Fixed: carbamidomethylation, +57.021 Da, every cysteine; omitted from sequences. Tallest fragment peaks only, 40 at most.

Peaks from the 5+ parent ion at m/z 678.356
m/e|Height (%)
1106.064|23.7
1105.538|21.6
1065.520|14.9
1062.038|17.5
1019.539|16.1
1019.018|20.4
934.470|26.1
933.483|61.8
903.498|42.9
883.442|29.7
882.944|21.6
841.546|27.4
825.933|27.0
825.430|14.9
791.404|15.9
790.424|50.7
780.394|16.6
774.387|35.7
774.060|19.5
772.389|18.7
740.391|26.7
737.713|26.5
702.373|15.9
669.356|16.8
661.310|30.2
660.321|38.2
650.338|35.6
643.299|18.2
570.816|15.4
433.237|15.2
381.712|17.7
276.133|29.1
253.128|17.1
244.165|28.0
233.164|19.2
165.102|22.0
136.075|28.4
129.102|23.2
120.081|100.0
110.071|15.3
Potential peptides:
1. GPHLANSILFQSSGLTN(+0.98)GIIEEKDIHEELPK (0.85)
Modifications: deamidation on N17
Molecular formula: C150H239N39O50
Observed mass: 3386.744 Da
Marked peaks: y2 (244.165), y7^2+ (433.237), y12^2+ (740.391), y14^2+ (825.430), y15^2+ (882.944), y16^2+ (933.483), y19^2+ (1062.038), y20^2+ (1105.538), b8 (790.424), b9 (903.498), y1-18 (129.102), b7-17 (660.321), FQ internal (276.133), Imm-H (110.071), Imm-F (120.081), y14^2+ isotope (825.933), y15^2+ isotope (883.442)

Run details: Sample species: Homo sapiens. The study asks how the deubiquitinase JOSD2 promotes non-small cell lung cancer growth, and it identifies LKB1 as a substrate whose kinase activity JOSD2 suppresses. Digestion was done with trypsin. For these measurements the instrument was Q Exactive Plus and fragmentation was done by HCD.